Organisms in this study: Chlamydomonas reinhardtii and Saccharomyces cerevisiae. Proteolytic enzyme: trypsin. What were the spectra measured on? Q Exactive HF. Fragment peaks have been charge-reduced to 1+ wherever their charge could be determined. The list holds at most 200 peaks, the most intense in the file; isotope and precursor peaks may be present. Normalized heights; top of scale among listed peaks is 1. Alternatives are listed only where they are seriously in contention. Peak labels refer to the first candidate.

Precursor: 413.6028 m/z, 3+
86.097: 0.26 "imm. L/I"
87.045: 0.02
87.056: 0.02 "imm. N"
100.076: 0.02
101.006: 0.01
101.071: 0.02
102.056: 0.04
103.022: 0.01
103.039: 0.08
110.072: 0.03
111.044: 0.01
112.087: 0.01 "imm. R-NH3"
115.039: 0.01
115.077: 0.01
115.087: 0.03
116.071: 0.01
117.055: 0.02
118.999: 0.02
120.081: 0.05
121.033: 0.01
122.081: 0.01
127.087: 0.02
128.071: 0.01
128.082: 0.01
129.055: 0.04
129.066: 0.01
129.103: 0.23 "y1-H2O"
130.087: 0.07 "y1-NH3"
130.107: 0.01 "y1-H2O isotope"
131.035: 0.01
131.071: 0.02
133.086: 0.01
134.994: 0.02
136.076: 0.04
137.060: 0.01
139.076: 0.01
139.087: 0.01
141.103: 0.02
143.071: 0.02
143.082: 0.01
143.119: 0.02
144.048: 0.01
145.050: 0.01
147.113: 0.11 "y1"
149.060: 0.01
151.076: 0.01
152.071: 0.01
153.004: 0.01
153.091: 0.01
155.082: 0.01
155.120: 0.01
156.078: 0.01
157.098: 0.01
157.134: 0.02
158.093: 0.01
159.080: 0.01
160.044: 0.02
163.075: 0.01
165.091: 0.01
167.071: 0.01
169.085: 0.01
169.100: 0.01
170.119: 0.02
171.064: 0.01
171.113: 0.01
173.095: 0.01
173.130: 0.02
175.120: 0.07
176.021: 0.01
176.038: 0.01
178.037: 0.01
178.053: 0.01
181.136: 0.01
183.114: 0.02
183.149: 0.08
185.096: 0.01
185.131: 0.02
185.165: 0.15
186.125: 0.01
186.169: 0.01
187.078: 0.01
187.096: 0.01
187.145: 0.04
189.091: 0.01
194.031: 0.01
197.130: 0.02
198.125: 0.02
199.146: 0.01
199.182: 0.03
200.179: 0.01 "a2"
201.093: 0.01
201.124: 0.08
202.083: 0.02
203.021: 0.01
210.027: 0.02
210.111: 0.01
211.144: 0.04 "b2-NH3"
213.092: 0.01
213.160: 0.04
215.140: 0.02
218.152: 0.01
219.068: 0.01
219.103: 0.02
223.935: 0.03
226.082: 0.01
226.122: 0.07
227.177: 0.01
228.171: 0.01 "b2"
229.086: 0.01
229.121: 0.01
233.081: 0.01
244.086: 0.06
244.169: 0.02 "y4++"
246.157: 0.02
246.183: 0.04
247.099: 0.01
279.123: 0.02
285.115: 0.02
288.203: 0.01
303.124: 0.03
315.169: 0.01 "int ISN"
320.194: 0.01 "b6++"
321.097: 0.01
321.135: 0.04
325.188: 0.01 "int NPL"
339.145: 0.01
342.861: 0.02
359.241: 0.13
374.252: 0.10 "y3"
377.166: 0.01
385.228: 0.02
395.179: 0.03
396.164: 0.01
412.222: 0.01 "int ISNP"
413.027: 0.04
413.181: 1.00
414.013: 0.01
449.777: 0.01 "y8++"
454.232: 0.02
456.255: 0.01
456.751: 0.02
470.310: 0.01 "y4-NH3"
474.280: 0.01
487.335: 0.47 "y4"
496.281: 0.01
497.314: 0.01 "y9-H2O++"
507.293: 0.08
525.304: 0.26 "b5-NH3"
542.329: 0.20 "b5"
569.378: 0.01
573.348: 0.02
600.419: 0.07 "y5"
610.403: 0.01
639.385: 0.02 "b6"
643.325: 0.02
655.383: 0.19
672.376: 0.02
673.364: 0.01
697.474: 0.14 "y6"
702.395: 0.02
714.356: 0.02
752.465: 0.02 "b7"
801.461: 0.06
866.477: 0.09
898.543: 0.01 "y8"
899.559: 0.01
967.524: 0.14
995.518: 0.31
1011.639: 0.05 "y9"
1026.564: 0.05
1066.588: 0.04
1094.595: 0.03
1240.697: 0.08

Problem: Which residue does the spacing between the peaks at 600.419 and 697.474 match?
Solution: The residue matching the gap of 97.055 is proline (P), residue mass 97.053.

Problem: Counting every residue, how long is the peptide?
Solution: Its length is 11 residues.

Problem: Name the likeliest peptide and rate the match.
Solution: KVISNPLLARK
Confidence: almost certain
Close rivals: -

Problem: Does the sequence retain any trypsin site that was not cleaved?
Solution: 2 altogether: after K1 and R10.

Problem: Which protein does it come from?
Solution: Small ribosomal subunit protein eS24A (RPS24A, P0CX31, Saccharomyces cerevisiae), residues 11 to 21.